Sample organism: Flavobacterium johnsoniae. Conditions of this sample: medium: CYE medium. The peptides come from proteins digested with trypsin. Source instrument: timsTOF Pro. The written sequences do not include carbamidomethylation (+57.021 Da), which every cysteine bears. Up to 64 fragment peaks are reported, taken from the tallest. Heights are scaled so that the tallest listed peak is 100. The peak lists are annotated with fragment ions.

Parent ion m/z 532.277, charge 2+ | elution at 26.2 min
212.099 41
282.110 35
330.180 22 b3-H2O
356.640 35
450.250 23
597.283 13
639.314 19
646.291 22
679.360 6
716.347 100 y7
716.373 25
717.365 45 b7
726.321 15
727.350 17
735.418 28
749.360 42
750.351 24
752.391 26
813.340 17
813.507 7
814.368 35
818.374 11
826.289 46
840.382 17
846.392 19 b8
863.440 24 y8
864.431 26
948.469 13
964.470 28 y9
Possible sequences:
- VTFPNGTEAK (0.99)
Modified residues: none
Elemental formula: C47H74N12O16
Calculated monoisotopic mass: 1062.5346 Da
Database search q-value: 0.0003
Measured neutral mass: 1062.539 Da